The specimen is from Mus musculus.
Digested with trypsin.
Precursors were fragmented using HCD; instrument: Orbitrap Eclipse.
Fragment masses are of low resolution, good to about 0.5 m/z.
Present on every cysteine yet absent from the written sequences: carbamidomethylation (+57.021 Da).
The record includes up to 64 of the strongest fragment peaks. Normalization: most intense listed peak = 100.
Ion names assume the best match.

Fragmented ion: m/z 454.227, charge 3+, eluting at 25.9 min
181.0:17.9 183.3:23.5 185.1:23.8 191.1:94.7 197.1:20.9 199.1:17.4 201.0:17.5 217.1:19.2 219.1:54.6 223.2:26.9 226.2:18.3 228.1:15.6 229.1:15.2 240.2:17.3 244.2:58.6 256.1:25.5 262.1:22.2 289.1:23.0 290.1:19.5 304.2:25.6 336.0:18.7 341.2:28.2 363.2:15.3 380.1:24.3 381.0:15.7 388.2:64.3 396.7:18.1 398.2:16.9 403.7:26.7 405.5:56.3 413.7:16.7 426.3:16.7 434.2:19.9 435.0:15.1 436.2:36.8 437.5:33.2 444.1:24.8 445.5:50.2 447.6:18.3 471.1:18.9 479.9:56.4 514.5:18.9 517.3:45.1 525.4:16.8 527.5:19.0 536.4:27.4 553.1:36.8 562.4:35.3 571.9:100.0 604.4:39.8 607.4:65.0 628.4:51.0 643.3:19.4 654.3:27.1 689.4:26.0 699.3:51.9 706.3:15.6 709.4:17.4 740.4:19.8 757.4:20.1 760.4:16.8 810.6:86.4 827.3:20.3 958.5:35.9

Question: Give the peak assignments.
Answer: [(262.1, "y2"), (363.2, "y3"), (434.2, "y4"), (562.4, "y5"), (699.3, "y6"), (827.3, "y7"), (958.5, "y8"), (479.9, "y8 2+"), (536.4, "y9 2+"), (571.9, "y10 2+"), (607.4, "y11 2+"), (219.1, "b2"), (191.1, "a2")]

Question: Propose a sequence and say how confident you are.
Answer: FAALMQHQATDK [almost certain]

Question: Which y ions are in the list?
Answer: y2, y3, y4, y5, y6, y7, y8, y9, y10 and y11.

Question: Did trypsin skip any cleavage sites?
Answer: None.